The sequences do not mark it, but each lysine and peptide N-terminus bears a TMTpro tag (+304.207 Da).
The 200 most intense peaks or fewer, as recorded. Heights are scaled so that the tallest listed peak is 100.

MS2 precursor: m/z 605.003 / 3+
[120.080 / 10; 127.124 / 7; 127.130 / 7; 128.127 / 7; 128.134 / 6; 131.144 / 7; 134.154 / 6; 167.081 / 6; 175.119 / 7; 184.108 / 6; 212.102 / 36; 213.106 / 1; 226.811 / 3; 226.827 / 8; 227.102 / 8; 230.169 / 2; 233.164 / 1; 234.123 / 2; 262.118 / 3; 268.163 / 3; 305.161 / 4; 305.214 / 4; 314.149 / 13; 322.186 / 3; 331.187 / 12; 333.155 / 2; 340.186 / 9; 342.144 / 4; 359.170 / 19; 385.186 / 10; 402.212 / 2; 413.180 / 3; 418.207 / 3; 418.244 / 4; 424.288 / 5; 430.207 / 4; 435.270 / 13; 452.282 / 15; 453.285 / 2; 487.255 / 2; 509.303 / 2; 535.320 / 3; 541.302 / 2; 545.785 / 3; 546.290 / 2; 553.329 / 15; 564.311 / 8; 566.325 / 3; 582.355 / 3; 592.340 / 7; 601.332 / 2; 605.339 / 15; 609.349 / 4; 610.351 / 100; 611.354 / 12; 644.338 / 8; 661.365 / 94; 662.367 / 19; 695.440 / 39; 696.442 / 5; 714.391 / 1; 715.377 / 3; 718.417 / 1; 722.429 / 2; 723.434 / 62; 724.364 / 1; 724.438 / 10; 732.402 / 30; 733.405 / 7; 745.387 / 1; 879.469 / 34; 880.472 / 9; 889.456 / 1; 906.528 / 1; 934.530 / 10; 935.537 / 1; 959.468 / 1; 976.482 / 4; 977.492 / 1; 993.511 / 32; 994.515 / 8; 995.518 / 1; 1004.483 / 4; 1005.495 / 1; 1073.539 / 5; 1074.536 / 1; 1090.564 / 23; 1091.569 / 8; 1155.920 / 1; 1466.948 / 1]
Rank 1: FTGIPNFAPELFR
Certainty: 0.99
Modifications: only the fixed ones
Monoisotopic mass: 1811.9895 Da
Share of listed intensity explained: 89%
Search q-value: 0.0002
Order not shown by the fragments: none
Fragment annotation: F immonium = 120.080, tag reporter = 127.124, tag reporter = 127.130, tag reporter = 128.127, tag reporter = 128.134, tag reporter = 131.144, tag reporter = 134.154, y(1) = 175.119, internal PN-CO = 184.108, internal PN = 212.102, internal PN+i = 213.106, internal PE = 227.102, internal NF-CO = 234.123, internal NF = 262.118, internal GIP = 268.163, y(2)-NH3 = 305.161, cleaved tag = 305.214, y(2) = 322.186, y(5)^2 = 331.187, internal NFA = 333.155, internal PEL = 340.186, internal PNF = 359.170, y(3)-NH3 = 418.244, a(1) = 424.288, internal PNFA = 430.207, y(3) = 435.270, b(1) = 452.282, b(1)+i = 453.285, internal PELF = 487.255, b(2)-H2O = 535.320, y(9)^2 = 545.785, y(9)^2+i = 546.290, b(2) = 553.329, y(4) = 564.311, a(3) = 582.355, b(3)-H2O = 592.340, b(3) = 610.351, b(3)+i = 611.354, y(5)-NH3 = 644.338, y(5) = 661.365, y(5)+i = 662.367, a(4) = 695.440, a(4)+i = 696.442, y(6)-H2O = 714.391, y(6)-NH3 = 715.377, b(4) = 723.434, b(4)+i = 724.438, y(6) = 732.402, y(6)+i = 733.405, y(7) = 879.469, y(7)+i = 880.472, a(6) = 906.528, b(6) = 934.530, b(6)+i = 935.537, y(8)-NH3 = 976.482, y(8)-NH3+i = 977.492, y(8) = 993.511, y(8)+i = 994.515, y(8)+2i = 995.518, y(9)-NH3 = 1073.539, y(9)-NH3+i = 1074.536, y(9) = 1090.564, y(9)+i = 1091.569

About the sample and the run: The protease used was trypsin. Acquisition instrument: Orbitrap Fusion Lumos.